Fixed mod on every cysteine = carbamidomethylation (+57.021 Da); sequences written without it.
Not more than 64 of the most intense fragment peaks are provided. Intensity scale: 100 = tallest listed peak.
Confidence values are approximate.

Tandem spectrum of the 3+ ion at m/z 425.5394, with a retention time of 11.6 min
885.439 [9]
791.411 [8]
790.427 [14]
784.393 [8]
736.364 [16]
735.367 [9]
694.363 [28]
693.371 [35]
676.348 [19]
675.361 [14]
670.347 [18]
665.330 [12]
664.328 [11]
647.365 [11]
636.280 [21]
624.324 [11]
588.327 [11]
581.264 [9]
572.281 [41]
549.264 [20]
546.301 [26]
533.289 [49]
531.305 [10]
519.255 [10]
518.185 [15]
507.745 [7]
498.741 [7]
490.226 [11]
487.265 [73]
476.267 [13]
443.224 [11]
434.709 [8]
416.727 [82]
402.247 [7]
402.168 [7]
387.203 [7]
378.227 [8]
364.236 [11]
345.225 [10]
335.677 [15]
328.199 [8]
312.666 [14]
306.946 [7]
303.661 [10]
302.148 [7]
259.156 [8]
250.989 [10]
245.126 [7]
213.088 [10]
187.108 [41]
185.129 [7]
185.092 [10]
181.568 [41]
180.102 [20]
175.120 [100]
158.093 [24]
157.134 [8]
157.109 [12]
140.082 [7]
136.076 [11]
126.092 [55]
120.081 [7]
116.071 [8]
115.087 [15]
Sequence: IM(ox)ETNHGMK(ac)R [near certain]
Formula: C51H87N17O17S2
Calculated mass: 1273.5907 Da
Error: +4.4 ppm
Cleavages seen: 9 of 9
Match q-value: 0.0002
Protein: Myosin-5 (MYO5, Q04439)
Measured neutral mass: 1273.596 Da
Residues whose order the peaks leave open: none
Annotation:
885.439 [9] = y7
791.411 [8] = ?
790.427 [14] = ?
784.393 [8] = y6
736.364 [16] = ?
735.367 [9] = ?
694.363 [28] = ?
693.371 [35] = ?
676.348 [19] = ?
675.361 [14] = ?
670.347 [18] = y5
665.330 [12] = ?
664.328 [11] = ?
647.365 [11] = ?
636.280 [21] = ?
624.324 [11] = ?
588.327 [11] = ?
581.264 [9] = y9^2+
572.281 [41] = ?
549.264 [20] = y9-64^2+
546.301 [26] = ?
533.289 [49] = y4
531.305 [10] = ?
519.255 [10] = ?
518.185 [15] = ?
507.745 [7] = y8^2+
498.741 [7] = y8-18^2+
490.226 [11] = ?
487.265 [73] = ?
476.267 [13] = y3
443.224 [11] = y7^2+
434.709 [8] = y7-17^2+
416.727 [82] = ?
402.247 [7] = ?
402.168 [7] = ?
387.203 [7] = ?
378.227 [8] = ?
364.236 [11] = ?
345.225 [10] = y2
335.677 [15] = y5^2+
328.199 [8] = y2-17
312.666 [14] = ?
306.946 [7] = ?
303.661 [10] = ?
302.148 [7] = ?
259.156 [8] = ?
250.989 [10] = ?
245.126 [7] = ?
213.088 [10] = ?
187.108 [41] = ?
185.129 [7] = ?
185.092 [10] = ?
181.568 [41] = ?
180.102 [20] = ?
175.120 [100] = y1
158.093 [24] = y1-17
157.134 [8] = ?
157.109 [12] = y1-18
140.082 [7] = ?
136.076 [11] = ?
126.092 [55] = imm. K(ac)-17
120.081 [7] = ?
116.071 [8] = ?
115.087 [15] = ?

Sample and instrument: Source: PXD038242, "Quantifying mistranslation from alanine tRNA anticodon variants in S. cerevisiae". Species: Saccharomyces cerevisiae. Recorded for this sample: material: cells; medium: medium lacking leucine and uracil. Peptides were generated by digestion with trypsin. These are HCD spectra acquired on Orbitrap Eclipse.